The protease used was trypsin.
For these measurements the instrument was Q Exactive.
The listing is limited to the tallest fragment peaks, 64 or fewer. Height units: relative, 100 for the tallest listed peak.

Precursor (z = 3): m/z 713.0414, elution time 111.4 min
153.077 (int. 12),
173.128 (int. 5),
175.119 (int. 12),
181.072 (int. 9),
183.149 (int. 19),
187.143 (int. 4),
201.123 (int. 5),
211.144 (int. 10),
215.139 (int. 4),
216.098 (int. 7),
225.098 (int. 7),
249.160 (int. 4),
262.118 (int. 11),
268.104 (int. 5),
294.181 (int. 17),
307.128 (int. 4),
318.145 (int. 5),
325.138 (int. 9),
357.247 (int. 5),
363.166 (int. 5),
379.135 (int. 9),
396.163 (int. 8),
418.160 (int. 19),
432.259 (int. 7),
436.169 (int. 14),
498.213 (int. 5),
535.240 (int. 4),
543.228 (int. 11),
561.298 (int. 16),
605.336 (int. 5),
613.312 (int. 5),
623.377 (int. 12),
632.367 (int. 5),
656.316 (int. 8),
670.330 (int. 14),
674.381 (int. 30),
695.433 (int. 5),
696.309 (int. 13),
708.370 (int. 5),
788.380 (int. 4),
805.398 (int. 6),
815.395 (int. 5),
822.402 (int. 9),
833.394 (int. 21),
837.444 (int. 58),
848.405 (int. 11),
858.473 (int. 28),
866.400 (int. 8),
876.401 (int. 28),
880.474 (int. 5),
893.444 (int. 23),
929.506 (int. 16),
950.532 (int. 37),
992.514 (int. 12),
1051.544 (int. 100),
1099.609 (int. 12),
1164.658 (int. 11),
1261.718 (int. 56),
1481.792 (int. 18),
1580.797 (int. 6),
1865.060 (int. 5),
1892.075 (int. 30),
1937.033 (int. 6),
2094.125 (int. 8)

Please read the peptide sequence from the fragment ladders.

The precursor at m/z 713.0414 with charge 3+ has a neutral mass of 2136.102 Da.

From a start of water plus a proton (19.018), the y ions read from the C-terminal end:
y1 175.119: +156.101 = R
y3 432.259: +257.140 = possibly E + K, or R + T
y4 561.298: +129.039 = E
y5 674.381: +113.083 = L/I
y6 837.444: +163.063 = Y
y7 950.532: +113.088 = L/I
y9 1164.658: +214.126 = possibly L/I + T
y10 1261.718: +97.060 = P
y12 1481.792: +220.074 = possibly G + Y
MH+ - last y ion: 655.32 = an open gap

We read the b series from the N-terminus, starting from a proton (1.007):
b1 181.072: +180.065 = H with the terminal +43.01
b2 268.104: +87.032 = S
b3 396.163: +128.059 = Q
b4 543.228: +147.065 = F
b5 656.316: +113.088 = L/I
b7 876.401: +220.085 = possibly G + Y

That gives (carb)-HSQFL<gap 220.085>P<gap 214.126>LYLE<gap 257.140>R; these steps do not settle the rest. Mass does not tell L from I, so L stands for either.

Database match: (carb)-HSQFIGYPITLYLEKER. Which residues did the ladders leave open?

- GY: calculated 220.085, observed 220.085
- IT: calculated 214.132, observed 214.126
- KE: calculated 257.138, observed 257.140
The whole peptide comes to 2136.100 Da, against 2136.102 measured.

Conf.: 90%
Fragment ions: 153.08: a1, 175.12: y1, 181.07: b1, 268.10: b2, 318.15: GYP internal, 363.17: SQF internal, 379.14: b3-NH3, 396.16: b3, 432.26: y3, 543.23: b4, 561.30: y4, 656.32: b5, 674.38: y5, 696.31: b6-NH3, 837.44: y6, 848.41: a7, 876.40: b7, 950.53: y7, 1164.66: y9, 1261.72: y10, 1481.79: y12